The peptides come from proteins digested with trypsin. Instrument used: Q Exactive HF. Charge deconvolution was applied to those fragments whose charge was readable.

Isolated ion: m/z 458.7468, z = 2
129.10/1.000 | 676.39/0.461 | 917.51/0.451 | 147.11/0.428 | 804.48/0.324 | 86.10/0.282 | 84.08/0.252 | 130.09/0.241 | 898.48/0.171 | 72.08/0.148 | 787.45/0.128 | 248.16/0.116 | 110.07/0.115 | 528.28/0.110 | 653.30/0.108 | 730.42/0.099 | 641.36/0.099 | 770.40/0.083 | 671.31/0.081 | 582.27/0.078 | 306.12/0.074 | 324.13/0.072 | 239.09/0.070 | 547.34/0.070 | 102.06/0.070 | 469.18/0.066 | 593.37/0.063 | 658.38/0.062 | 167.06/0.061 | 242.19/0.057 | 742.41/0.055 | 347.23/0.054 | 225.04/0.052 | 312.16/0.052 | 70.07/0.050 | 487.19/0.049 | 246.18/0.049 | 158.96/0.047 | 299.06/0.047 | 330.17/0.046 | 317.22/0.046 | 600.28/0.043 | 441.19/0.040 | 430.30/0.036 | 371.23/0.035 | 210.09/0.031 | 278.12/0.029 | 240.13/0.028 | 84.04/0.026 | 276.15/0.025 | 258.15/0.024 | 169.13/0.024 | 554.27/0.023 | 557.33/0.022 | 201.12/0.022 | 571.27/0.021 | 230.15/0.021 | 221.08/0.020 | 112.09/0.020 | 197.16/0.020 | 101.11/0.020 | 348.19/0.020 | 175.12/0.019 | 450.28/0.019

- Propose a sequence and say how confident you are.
  EGHYIAVK
Confidence in the match: 0.99
Competing matches: none in contention

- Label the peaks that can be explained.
  147.11 = y1, 246.18 = y2, 317.22 = y3, 430.30 = y4, 593.37 = y5, 730.42 = y6, 787.45 = y7, 324.13 = b3, 487.19 = b4, 600.28 = b5, 671.31 = b6, 129.10 = y1-H2O, 130.09 = y1-NH3, 306.12 = b3-H2O, 469.18 = b4-H2O, 582.27 = b5-H2O, 653.30 = b6-H2O, 102.06 = a1, 348.19 = internal YIA, 72.08 = immonium V, 84.04 = immonium E-H2O, 84.08 = immonium K-NH3, 86.10 = immonium L/I, 101.11 = immonium K, 110.07 = immonium H